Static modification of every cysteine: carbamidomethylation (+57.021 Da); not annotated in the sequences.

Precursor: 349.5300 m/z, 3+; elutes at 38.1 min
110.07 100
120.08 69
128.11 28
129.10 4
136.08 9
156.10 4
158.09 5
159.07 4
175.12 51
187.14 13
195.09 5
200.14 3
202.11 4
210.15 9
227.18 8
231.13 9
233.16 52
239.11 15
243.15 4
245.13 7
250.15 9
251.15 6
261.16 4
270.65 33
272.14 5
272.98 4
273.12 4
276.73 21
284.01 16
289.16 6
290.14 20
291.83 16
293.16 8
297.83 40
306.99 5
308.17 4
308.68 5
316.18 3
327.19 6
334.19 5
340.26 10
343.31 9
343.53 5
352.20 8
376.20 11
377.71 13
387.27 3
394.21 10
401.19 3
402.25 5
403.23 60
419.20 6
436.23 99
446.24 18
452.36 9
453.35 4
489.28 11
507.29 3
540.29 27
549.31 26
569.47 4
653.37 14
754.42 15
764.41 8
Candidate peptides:
1) (+42.01)-LHTLHLDR - 0.99
Molecular formula: C46H75N15O13; Monoisotopic mass: 1045.5669 Da; Mass error: +1.2 ppm; Cleavages seen: 7 of 7; Taxon: Homo sapiens; Precursor neutral mass: 1045.568 Da; Order not shown by the fragments: none
Ion assignments: 110.07: H immonium, 128.11: a1, 156.10: b1, 158.09: y1-NH3, 175.12: y1, 239.11: internal-HT, 251.15: internal-LH, 270.65: y4²⁺, 272.14: y2-H2O, 273.12: y2-NH3, 290.14: y2, 293.16: b2, 297.83: y7³⁺, 327.19: y5²⁺, 334.19: internal-HTL-H2O, 343.53: precursor-H2O³⁺, 352.20: internal-HTL, 376.20: b3-H2O, 377.71: y6²⁺, 394.21: b3, 403.23: y3, 446.24: y7²⁺, 489.28: b4-H2O, 507.29: b4, 540.29: y4, 653.37: y5, 754.42: y6

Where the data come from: Organism: Homo sapiens. For digestion, trypsin was used. Fragmentation type: HCD.